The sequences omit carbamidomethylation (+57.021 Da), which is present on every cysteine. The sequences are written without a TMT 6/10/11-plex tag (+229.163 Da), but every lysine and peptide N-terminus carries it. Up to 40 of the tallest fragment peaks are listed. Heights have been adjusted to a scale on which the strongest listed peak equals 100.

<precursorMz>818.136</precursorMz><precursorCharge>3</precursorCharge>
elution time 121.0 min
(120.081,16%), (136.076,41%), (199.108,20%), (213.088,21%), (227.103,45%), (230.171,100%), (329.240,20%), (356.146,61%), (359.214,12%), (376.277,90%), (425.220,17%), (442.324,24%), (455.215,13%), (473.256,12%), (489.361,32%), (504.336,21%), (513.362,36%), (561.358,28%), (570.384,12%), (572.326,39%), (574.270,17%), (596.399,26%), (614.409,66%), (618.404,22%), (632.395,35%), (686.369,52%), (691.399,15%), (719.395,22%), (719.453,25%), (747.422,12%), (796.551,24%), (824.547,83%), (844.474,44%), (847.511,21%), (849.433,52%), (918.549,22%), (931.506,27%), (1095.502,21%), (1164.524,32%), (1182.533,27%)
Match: VLATPIPEEVQQAQTEIK (99%)
Modifications: only the fixed ones
Bonds covered: 11 of 17
Protein: Small ribosomal subunit protein uS7 (RPS5, P26783)
Taxon: Saccharomyces cerevisiae
Measured neutral mass: 2451.386 Da
Cleavage: one end was not made by the enzyme
Residues whose order the peaks leave open: P5-I6, P7-Q12
Peak identities:
(120.081,16%) <?>, (136.076,41%) <?>, (199.108,20%) <?>, (213.088,21%) <?>, (227.103,45%) <?>, (230.171,100%) <tag ion>, (329.240,20%) <b1>, (356.146,61%) <int. PEE>, (359.214,12%) <?>, (376.277,90%) <y1>, (425.220,17%) <?>, (442.324,24%) <b2>, (455.215,13%) <int. PEEV>, (473.256,12%) <?>, (489.361,32%) <y2>, (504.336,21%) <?>, (513.362,36%) <b3>, (561.358,28%) <?>, (570.384,12%) <?>, (572.326,39%) <?>, (574.270,17%) <?>, (596.399,26%) <b4-H2O>, (614.409,66%) <b4>, (618.404,22%) <y3>, (632.395,35%) <?>, (686.369,52%) <?>, (691.399,15%) <?>, (719.395,22%) <?>, (719.453,25%) <y4>, (747.422,12%) <?>, (796.551,24%) <a6>, (824.547,83%) <b6>, (844.474,44%) <?>, (847.511,21%) <y5>, (849.433,52%) <?>, (918.549,22%) <y6>, (931.506,27%) <?>, (1095.502,21%) <?>, (1164.524,32%) <?>, (1182.533,27%) <?>

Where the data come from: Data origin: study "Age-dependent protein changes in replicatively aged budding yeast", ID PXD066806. The sample analysed here came from Saccharomyces cerevisiae. Digested with trypsin. MS instrument: Q Exactive.